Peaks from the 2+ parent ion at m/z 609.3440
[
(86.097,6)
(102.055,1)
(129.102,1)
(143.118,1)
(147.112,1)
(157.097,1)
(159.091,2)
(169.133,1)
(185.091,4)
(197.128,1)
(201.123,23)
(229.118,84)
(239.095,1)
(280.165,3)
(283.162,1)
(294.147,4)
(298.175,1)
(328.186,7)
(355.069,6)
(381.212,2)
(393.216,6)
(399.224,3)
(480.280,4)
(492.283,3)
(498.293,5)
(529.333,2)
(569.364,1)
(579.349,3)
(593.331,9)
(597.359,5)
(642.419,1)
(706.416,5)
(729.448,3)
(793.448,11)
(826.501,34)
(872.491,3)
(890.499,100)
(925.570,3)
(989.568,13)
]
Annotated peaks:
y1 +K: 147.112
y2 +M(ox): 294.147
y3 +V: 393.216
y4 +V: 492.283
y5 +T: 593.331
y6 +I: 706.416
y7 +S: 793.448
y8 +P: 890.499
y9 +V: 989.568
b2 +VE: 229.118
b3 +V: 328.186
y1-H2O: 129.102
y5-CH4SO: 529.333
y6-CH4SO: 642.419
y7-CH4SO: 729.448
y8-CH4SO: 826.501
y8-H2O: 872.491
y9-CH4SO: 925.570
a2: 201.123
internal-PS-CO: 157.097
internal-VP-CO: 169.133
internal-PS: 185.091
internal-VP: 197.128
internal-PSI-H2O: 280.165
internal-PSI: 298.175
internal-PSIT: 399.224
internal-PSITV: 498.293
internal-PSITVV: 597.359
L/I immonium: 86.097
E immonium: 102.055
Match: VEVPSITVVM(ox)K
Assignment confidence: high, 99%
Modifications: oxidation on M10 | Chemical formula: C54H96N12O17S | Monoisotopic mass: 1216.6737 Da | Bond coverage: 9 of 10 | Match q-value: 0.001 | Termini: one end was not made by the enzyme | Order taken from the database: V1-E2

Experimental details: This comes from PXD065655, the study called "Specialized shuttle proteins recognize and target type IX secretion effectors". The sample derives from Flavobacterium johnsoniae. Sample conditions: strain: CJ1827 (streptomycin-resistant derivative of ATCC 17061); material: cell lysate; medium: Casitone Yeast Extract (CYE); extract: anti-GFP co-immunoprecipitation after DSSO cross-linking. Peptides were produced with trypsin as the protease. Analysis was carried out on Q Exactive Plus. Charge deconvolution was applied to those fragments whose charge was readable.